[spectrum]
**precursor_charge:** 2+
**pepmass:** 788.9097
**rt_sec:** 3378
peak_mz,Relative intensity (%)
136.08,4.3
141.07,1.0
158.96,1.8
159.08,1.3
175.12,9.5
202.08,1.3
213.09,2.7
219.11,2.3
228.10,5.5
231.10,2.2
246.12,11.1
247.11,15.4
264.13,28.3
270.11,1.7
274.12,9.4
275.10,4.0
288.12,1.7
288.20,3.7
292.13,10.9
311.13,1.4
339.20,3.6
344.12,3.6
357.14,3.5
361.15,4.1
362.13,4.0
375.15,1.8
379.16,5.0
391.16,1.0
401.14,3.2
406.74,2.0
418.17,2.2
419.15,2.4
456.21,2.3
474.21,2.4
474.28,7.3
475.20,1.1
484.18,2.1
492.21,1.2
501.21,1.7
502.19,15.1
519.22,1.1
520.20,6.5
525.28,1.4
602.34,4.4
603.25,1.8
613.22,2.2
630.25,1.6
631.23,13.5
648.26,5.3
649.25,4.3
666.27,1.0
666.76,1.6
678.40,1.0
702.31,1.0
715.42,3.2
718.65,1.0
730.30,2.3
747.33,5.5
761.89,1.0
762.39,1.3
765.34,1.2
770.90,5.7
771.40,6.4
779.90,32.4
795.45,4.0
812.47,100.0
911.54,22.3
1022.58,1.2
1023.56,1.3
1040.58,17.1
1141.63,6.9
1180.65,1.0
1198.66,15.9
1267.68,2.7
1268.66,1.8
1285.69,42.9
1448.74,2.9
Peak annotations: [(175.12, "y(1)"), (288.20, "y(2)"), (474.28, "y(3)"), (602.34, "y(4)"), (715.42, "y(5)"), (812.47, "y(6)"), (406.74, "y(6) 2+"), (911.54, "y(7)"), (1040.58, "y(8)"), (1141.63, "y(9)"), (1198.66, "y(10)"), (1285.69, "y(11)"), (1448.74, "y(12)"), (292.13, "b(2)"), (379.16, "b(3)"), (666.27, "b(6)"), (765.34, "b(7)"), (795.45, "y(6)-NH3"), (1022.58, "y(8)-H2O"), (1023.56, "y(8)-NH3"), (1180.65, "y(10)-H2O"), (1267.68, "y(11)-H2O"), (1268.66, "y(11)-NH3"), (274.12, "b(2)-H2O"), (275.10, "b(2)-NH3"), (361.15, "b(3)-H2O"), (362.13, "b(3)-NH3"), (418.17, "b(4)-H2O"), (419.15, "b(4)-NH3"), (519.22, "b(5)-H2O"), (520.20, "b(5)-NH3"), (648.26, "b(6)-H2O"), (649.25, "b(6)-NH3"), (747.33, "b(7)-H2O"), (264.13, "a(2)"), (779.90, "parent-H2O 2+"), (141.07, "GT-H2O internal"), (159.08, "GT internal"), (213.09, "TE-H2O internal"), (231.10, "TE internal"), (270.11, "GTE-H2O internal"), (288.12, "GTE internal"), (339.20, "PLQ internal"), (375.15, "SGTE internal"), (525.28, "PLQW internal"), (136.08, "Y immonium")]
Leading candidate: QYSGTEVPLQWLR
Confidence in the match: almost certain, 99%
PTMs: none
Explained intensity: 77%
Organism: Homo sapiens
Neutral mass: 1575.805 Da
Specificity: one end was not made by the enzyme

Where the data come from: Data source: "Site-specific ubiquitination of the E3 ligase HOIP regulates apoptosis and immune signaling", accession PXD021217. Sample species: Homo sapiens. Conditions of this sample: strain: HEK293T; material: cells; extract: GST-linear TUBE pulldown, in-gel tryptic digest. Digest: trypsin. Tandem mass spectra were obtained on Q Exactive by means of HCD fragmentation.